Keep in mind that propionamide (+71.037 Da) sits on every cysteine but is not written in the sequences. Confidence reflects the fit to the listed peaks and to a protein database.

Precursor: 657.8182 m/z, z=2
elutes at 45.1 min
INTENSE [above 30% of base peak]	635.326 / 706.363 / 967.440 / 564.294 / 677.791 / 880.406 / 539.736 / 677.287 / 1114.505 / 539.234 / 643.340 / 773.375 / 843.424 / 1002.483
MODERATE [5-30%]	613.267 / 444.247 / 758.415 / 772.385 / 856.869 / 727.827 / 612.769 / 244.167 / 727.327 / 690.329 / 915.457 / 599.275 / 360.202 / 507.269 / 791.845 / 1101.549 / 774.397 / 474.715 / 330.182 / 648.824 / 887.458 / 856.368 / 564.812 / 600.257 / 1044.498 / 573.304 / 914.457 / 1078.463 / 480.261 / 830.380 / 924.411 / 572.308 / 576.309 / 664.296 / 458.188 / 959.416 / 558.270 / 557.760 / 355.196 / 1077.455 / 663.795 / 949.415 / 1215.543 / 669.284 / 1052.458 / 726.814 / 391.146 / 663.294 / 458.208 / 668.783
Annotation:
360.202 → y3+ +GQR
507.269 → y4+ +F
564.294 → y5+ +G
635.326 → y6+ +A
706.363 → y7+ +A
880.406 → y8+ +C
967.440 → y9+ +S
1114.505 → y10+ +F
557.760 → y10++
1215.543 → y11+ +T
949.415 → y9-H2O+
599.275 → y11-H2O++
330.182 → b3-H2O+
648.824 → prec-H2O++
Possible sequences: {"VTFSCAAGFGQR": 0.99}
Modifications: only the fixed ones; Elemental formula: C57H87N17O17S; Calculated monoisotopic mass: 1313.6187 Da; Intensity explained: 38%; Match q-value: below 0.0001; From protein: Dynactin subunit 1 (DCTN1, Q14203); Taxon: Homo sapiens; Observed mass: 1313.622 Da; Order not fixed by the main ion series: G10-R12
Apparently also in the isolation window: RPSPHDEEEFEVEEAAEAQAEPK (4+, m/z 656.80): y2+ 244.167, y4+ 444.247, y5+ 572.308, y6+ 643.340, b6+ 690.329, y7+ 772.385, y8+ 843.424, y9+ 914.457, b9+ 1077.455

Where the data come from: The material is from Homo sapiens. Conditions of this sample: material: cerebral cortex; clinical group: chronic traumatic encephalopathy; extract: sarkosyl-insoluble fraction. Protease: trypsin. Mass spectrometer: timsTOF Pro.